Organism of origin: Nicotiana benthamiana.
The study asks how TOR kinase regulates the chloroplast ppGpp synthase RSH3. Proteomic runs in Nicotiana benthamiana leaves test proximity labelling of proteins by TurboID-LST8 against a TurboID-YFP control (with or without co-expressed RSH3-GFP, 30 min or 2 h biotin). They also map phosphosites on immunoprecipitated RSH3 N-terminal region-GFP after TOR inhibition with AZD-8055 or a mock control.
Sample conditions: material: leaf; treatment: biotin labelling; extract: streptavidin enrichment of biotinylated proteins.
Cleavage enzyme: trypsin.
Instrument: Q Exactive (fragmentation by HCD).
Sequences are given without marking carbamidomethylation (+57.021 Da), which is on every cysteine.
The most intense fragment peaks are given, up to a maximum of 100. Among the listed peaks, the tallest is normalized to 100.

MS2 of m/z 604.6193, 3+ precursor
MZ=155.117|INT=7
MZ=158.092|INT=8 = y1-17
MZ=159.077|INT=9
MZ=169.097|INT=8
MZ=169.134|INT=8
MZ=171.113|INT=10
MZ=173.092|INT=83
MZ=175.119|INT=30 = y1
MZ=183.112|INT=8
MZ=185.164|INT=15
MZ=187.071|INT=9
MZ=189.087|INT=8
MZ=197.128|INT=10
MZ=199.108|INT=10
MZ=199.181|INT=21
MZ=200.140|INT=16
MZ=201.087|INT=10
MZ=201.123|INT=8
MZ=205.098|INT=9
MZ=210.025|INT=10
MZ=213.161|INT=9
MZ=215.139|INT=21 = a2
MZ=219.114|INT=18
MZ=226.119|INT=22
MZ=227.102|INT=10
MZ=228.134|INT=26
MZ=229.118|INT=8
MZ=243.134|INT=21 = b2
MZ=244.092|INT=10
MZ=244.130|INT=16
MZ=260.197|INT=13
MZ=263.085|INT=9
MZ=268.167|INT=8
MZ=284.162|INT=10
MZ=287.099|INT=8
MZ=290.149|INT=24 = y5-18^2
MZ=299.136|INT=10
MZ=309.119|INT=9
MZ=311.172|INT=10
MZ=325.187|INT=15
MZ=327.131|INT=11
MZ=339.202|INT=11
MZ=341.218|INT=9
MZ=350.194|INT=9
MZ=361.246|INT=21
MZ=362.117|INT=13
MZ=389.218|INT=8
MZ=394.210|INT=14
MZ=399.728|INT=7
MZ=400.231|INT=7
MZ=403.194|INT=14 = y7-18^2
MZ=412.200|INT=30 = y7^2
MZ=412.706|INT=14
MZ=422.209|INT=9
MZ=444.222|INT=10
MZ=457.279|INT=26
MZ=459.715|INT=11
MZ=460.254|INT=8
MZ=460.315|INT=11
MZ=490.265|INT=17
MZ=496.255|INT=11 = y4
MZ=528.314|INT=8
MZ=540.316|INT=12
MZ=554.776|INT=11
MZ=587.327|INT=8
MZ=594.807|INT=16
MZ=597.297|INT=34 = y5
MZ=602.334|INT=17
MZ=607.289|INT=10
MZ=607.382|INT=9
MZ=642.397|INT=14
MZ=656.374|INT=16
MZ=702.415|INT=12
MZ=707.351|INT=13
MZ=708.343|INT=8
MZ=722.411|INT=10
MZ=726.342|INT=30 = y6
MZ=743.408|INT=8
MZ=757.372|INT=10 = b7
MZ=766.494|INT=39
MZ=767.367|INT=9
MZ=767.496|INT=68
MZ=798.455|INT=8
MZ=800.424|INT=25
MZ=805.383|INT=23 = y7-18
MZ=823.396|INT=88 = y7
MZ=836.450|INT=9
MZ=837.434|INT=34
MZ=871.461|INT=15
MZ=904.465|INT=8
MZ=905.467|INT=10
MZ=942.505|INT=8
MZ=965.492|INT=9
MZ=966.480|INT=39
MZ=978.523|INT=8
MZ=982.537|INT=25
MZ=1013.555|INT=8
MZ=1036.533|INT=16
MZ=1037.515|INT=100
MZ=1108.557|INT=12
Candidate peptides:
* IEVQTEGMTPETGTYR, probability 90%
Mods: none
Molecular formula: C76H122N20O29S
Error: -2.6 ppm
Intensity explained: 21%
Measured neutral mass: 1810.836 Da